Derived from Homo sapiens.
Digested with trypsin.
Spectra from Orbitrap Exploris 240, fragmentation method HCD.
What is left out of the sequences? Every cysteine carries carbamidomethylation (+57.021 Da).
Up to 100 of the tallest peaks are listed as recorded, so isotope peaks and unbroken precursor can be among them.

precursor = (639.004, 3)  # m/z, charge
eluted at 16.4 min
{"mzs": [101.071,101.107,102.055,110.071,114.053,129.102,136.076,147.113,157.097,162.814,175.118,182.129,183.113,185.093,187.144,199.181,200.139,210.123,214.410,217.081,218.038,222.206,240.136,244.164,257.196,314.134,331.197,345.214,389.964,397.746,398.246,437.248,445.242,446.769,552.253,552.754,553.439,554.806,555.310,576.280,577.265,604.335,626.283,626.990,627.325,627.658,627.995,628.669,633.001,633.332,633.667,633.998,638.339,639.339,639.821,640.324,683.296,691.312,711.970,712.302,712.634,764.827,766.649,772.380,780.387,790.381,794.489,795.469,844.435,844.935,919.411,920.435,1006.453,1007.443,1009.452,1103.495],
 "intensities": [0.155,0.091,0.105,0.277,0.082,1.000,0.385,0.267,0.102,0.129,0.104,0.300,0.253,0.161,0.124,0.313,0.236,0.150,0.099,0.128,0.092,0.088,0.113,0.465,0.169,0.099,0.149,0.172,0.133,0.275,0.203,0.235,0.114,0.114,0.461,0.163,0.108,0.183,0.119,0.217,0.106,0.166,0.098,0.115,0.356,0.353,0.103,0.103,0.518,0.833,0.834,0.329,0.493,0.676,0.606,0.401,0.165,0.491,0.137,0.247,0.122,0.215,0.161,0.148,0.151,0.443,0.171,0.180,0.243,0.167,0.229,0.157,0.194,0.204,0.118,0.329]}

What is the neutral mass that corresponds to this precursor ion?
Take the m/z, subtract 1.00728, multiply what remains by 3, and you get 1913.990 Da.

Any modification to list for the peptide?
No, there is none to report.

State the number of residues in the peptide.
Residue count: 17.

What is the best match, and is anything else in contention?
QVKKKAEPSEVDMNSPK - 99%

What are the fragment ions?
147.11 -> y1, 244.16 -> y2, 331.20 -> y3, 445.24 -> y4, 576.28 -> y5, 691.31 -> y6, 790.38 -> y7, 919.41 -> y8, 1006.45 -> y9, 1103.50 -> y10, 552.25 -> y10(2+), 780.39 -> y14(2+), 844.44 -> y15(2+), 129.10 -> y1-H2O, 157.10 -> y3-H2O(2+), 772.38 -> y7-H2O, 210.12 -> b2-H2O, 794.49 -> b7-H2O, 795.47 -> b7-NH3, 397.75 -> b7-H2O(2+), 446.77 -> b8-NH3(2+), 554.81 -> b10-NH3(2+), 604.34 -> b11-NH3(2+), 101.07 -> a1, 200.14 -> a2, 633.00 -> parent-H2O(3+), 633.33 -> parent-NH3(3+), 185.09 -> internal PS, 217.08 -> internal SE, 257.20 -> internal KK, 314.13 -> internal EPS, 101.11 -> immonium K, 102.06 -> immonium E, 398.25 -> b7-H2O(2+) iso1, 552.75 -> y10(2+) iso1, 555.31 -> b10-NH3(2+) iso1, 633.67 -> parent-NH3(3+) iso1, 634.00 -> parent-NH3(3+) iso2, 844.94 -> y15(2+) iso1

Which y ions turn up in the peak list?
y1, y2, y3, y4, y5, y6, y7, y8, y9, y10, y14 and y15.